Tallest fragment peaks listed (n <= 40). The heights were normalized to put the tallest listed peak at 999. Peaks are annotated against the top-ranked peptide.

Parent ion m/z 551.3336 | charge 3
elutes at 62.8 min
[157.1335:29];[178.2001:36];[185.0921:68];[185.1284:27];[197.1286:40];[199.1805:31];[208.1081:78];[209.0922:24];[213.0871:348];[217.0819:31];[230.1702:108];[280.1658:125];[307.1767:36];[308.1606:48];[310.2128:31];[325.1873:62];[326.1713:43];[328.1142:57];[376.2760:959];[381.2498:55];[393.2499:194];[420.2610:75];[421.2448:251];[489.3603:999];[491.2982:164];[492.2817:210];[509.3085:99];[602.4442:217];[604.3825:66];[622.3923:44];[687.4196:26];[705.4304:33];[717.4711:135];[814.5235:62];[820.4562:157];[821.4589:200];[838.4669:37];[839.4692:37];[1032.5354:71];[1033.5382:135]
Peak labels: 157.1335 is internal LA-CO; 185.0921 is internal DP-CO; 185.1284 is internal LA; 197.1286 is internal PV; 208.1081 is b2-H2O; 209.0922 is b2-NH3; 213.0871 is internal DP; 217.0819 is internal TD; 230.1702 is whole tag; 307.1767 is b3-H2O; 308.1606 is b3-NH3; 310.2128 is internal PVL; 325.1873 is b3; 326.1713 is internal PDI; 328.1142 is internal DPD; 376.2760 is y1; 381.2498 is internal PVLA; 420.2610 is b4-H2O; 421.2448 is b4-NH3; 489.3603 is y2; 491.2982 is b5-H2O; 492.2817 is b5-NH3; 509.3085 is b5; 602.4442 is y3; 604.3825 is b6-H2O; 622.3923 is b6; 705.4304 is b7-H2O; 717.4711 is y4; 814.5235 is y5; 820.4562 is b8-H2O; 838.4669 is b8; 839.4692 is b8 M+1; 1032.5354 is b10-H2O
Rank 1: QPVLAITDPDIIK[+229.1629]
Estimated confidence: 99%
Bonds covered: 8 of 12 | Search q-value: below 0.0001 | Order not shown by the fragments: Q1-V3, L4-A5, T7-D8

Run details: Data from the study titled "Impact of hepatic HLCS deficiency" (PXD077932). Source species: Mus musculus. Sample conditions: run type: fraction series; material: liver; genotype: Hlcs floxed; time: 24 h fasted; tmt mix: eGFP-injected control and iCre-injected Hlcs liver knockout; fraction: 17. Protease: trypsin. Instrument used: Orbitrap Fusion Lumos. Fragmentation used: HCD.